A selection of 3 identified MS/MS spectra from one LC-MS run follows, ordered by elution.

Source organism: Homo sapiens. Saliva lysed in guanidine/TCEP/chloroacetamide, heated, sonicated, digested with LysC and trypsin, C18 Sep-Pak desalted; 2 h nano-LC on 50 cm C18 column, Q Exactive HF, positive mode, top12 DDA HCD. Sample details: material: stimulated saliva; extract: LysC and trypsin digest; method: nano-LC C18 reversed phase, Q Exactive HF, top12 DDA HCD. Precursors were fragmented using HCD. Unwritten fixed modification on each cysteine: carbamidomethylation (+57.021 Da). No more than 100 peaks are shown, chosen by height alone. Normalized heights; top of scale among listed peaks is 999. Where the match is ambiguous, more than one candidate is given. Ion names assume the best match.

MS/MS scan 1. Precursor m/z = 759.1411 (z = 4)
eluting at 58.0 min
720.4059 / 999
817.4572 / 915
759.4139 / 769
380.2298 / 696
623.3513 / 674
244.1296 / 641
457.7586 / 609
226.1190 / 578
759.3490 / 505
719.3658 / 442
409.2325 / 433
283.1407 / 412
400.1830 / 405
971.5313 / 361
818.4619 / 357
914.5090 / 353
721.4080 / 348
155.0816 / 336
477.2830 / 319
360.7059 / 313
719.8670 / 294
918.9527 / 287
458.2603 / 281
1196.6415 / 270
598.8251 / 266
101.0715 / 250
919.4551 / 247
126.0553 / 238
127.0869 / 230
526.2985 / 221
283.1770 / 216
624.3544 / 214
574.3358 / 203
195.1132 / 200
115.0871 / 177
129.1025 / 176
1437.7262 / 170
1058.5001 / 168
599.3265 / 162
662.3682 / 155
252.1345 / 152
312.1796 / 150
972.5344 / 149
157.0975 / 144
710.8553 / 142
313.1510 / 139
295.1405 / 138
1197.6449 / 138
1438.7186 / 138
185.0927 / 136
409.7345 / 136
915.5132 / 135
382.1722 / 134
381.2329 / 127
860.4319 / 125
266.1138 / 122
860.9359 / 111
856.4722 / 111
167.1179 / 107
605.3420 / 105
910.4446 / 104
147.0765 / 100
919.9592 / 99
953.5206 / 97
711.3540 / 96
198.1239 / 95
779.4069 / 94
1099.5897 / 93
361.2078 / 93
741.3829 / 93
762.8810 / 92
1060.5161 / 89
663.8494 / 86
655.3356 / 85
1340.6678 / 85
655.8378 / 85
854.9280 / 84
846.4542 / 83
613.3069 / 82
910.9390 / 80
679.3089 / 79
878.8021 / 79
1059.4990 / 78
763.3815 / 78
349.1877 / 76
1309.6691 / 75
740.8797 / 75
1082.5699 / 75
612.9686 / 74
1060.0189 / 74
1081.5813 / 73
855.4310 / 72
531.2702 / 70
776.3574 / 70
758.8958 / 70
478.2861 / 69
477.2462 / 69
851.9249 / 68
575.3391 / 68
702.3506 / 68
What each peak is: 147.0765 [y1], 244.1296 [y2], 526.2985 [y5], 623.3513 [y6], 312.1796 [y6^2], 720.4059 [y7], 360.7059 [y7^2], 817.4572 [y8], 409.2325 [y8^2], 914.5090 [y9], 457.7586 [y9^2], 971.5313 [y10], 1099.5897 [y11], 1196.6415 [y12], 598.8251 [y12^2], 185.0927 [b2], 313.1510 [b3], 400.1830 [b4], 779.4069 [b8], 531.2702 [b11^2], 740.8797 [b15^2], 854.9280 [b18^2], 918.9527 [b19^2], 1060.0189 [b22^2], 226.1190 [y2-H2O], 1082.5699 [y11-NH3], 295.1405 [b3-H2O], 382.1722 [b4-H2O], 910.4446 [b19-NH3^2], 157.0975 [a2], 127.0869 [int(PG-CO)], 155.0816 [int(PG)], 167.1179 [int(PP-CO)], 195.1132 [int(PP)], 252.1345 [int(PPG)], 283.1407 [int(PQG)], 283.1770 [int(PGK)], 349.1877 [int(GPPP)], 380.2298 [int(PPGK)], 477.2462 [int(PQGPP)], 477.2830 [int(PPGKP)], 574.3358 [int(PPPPGK)], 605.3420 [int(PPGKPQ)], 101.0715 [Imm-Q], 361.2078 [y7^2 isotope], 381.2329 [int(PPGK) isotope], 409.7345 [y8^2 isotope], 458.2603 [y9^2 isotope], 478.2861 [int(PPGKP) isotope], 575.3391 [int(PPPPGK) isotope], 599.3265 [y12^2 isotope], 624.3544 [y6 isotope], 721.4080 [y7 isotope], 741.3829 [b15^2 isotope], 818.4619 [y8 isotope], 855.4310 [b18^2 isotope], 910.9390 [b19-NH3^2 isotope], 915.5132 [y9 isotope], 919.4551 [b19^2 isotope], 919.9592 [b19^2 2nd isotope], 972.5344 [y10 isotope], 1060.5161 [b22^2 isotope], 1197.6449 [y12 isotope]
Candidates:
- SPQSPPGKPQGPPPQGGNQPQGPPPPPGKPQ as its M+1 isotope | 0.90
Monoisotopic mass: 3031.5264 Da
Intensity explained: 73%

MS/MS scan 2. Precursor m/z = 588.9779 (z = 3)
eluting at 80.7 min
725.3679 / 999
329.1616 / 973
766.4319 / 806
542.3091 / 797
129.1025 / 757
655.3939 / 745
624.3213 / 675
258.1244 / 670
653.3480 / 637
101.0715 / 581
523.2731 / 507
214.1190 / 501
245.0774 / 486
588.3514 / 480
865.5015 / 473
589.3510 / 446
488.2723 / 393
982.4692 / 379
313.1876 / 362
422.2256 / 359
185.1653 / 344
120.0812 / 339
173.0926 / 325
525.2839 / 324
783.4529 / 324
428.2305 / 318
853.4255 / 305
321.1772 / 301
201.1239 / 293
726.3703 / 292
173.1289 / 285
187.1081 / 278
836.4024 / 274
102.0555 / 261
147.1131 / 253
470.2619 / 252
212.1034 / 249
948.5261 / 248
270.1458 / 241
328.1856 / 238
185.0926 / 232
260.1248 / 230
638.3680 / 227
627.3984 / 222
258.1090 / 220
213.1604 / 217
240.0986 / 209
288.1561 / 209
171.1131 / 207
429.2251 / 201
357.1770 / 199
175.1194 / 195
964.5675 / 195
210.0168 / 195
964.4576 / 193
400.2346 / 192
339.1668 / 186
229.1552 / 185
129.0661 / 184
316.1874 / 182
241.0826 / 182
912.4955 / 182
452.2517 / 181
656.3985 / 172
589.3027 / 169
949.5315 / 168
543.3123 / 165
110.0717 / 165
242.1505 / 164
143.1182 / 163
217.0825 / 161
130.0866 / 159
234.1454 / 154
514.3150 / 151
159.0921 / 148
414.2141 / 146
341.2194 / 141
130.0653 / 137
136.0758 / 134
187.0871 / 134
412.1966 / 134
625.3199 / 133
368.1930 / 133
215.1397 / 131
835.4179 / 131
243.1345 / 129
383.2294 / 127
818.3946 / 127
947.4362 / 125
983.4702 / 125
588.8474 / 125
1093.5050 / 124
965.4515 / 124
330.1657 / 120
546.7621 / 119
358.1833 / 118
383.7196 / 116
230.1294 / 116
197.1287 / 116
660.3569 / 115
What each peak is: 147.1131 [y1], 234.1454 [y2], 321.1772 [y3], 422.2256 [y4], 523.2731 [y5], 624.3213 [y6], 725.3679 [y7], 853.4255 [y8], 982.4692 [y9], 429.2251 [b3], 542.3091 [b4], 655.3939 [b5], 783.4529 [b6], 912.4955 [b7], 129.1025 [y1-H2O], 130.0866 [y1-NH3], 835.4179 [y8-H2O], 836.4024 [y8-NH3], 964.4576 [y9-H2O], 1093.5050 [y10-NH3], 546.7621 [y10-H2O^2], 412.1966 [b3-NH3], 525.2839 [b4-NH3], 638.3680 [b5-NH3], 766.4319 [b6-NH3], 383.7196 [b6-NH3^2], 514.3150 [a4], 627.3984 [a5], 341.2194 [int(NLL)], 414.2141 [int(WNL)], 101.0715 [Imm-Q], 159.0921 [Imm-W], 543.3123 [b4 isotope], 625.3199 [y6 isotope], 656.3985 [b5 isotope], 726.3703 [y7 isotope], 983.4702 [y9 isotope]
Candidates:
- KWNLLQQ[Deamidated]QTTTTSSK | 0.99
Monoisotopic mass: 1763.9054 Da
Intensity explained: 43%

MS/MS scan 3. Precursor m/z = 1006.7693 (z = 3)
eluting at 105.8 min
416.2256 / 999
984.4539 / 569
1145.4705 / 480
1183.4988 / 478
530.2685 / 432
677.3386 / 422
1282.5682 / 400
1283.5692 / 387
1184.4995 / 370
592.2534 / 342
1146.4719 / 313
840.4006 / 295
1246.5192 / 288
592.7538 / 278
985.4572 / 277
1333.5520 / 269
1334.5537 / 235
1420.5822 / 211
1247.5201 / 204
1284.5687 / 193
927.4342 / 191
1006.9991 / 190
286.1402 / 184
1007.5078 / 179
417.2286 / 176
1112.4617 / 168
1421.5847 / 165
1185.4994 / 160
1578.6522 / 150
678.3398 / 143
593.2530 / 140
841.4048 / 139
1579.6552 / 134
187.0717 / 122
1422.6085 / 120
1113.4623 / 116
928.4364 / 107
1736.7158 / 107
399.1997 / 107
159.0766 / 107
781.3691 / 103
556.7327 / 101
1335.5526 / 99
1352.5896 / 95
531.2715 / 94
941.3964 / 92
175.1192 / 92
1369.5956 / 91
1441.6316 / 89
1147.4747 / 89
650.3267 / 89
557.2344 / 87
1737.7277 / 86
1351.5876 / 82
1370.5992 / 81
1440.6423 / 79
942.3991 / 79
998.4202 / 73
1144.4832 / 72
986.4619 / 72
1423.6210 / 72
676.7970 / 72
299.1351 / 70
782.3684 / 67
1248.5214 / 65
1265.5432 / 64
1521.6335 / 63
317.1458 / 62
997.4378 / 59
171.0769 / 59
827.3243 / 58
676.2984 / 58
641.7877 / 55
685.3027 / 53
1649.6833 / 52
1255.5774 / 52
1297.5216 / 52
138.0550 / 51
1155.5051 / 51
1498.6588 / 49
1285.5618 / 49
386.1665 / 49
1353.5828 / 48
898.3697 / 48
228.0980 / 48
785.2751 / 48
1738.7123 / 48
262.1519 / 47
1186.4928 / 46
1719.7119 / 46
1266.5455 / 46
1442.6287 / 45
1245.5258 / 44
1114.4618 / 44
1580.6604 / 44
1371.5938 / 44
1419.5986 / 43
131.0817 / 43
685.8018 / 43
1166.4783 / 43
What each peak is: 175.1192 [y1], 262.1519 [y2], 416.2256 [y4], 530.2685 [y5], 677.3386 [y6], 840.4006 [y7], 927.4342 [y8], 984.4539 [y9], 1144.4832 [y10], 1245.5258 [y11], 1419.5986 [y13], 187.0717 [b2], 286.1402 [b3], 650.3267 [b6], 781.3691 [b7], 941.3964 [b8], 998.4202 [b9], 1112.4617 [b10], 556.7327 [b10^2], 1183.4988 [b11], 592.2534 [b11^2], 1282.5682 [b12], 641.7877 [b12^2], 1369.5956 [b13], 685.3027 [b13^2], 1440.6423 [b14], 399.1997 [y4-NH3], 1166.4783 [b11-NH3], 1265.5432 [b12-NH3], 1351.5876 [b13-H2O], 676.2984 [b13-H2O^2], 676.7970 [b13-NH3^2], 159.0766 [a2], 1155.5051 [a11], 317.1458 [int(SAGT)], 417.2286 [y4 isotope], 531.2715 [y5 isotope], 557.2344 [b10^2 isotope], 592.7538 [b11^2 isotope], 593.2530 [b11^2 2nd isotope], 678.3398 [y6 isotope], 685.8018 [b13^2 isotope], 782.3684 [b7 isotope], 841.4048 [y7 isotope], 928.4364 [y8 isotope], 942.3991 [b8 isotope], 985.4572 [y9 isotope], 986.4619 [y9 2nd isotope], 1113.4623 [b10 isotope], 1114.4618 [b10 2nd isotope], 1184.4995 [b11 isotope], 1185.4994 [b11 2nd isotope], 1186.4928 [b11 3rd isotope], 1246.5192 [y11 isotope], 1247.5201 [y11 2nd isotope], 1248.5214 [y11 3rd isotope], 1266.5455 [b12-NH3 isotope], 1283.5692 [b12 isotope], 1284.5687 [b12 2nd isotope], 1285.5618 [b12 3rd isotope], 1352.5896 [b13-H2O isotope], 1353.5828 [b13-H2O 2nd isotope], 1370.5992 [b13 isotope], 1371.5938 [b13 2nd isotope]
Candidates:
- DAVINHMCGNAVSAGTSSTCGSYFNPGSR as its M+1 isotope | 0.90
Monoisotopic mass: 3016.2862 Da
Intensity explained: 72%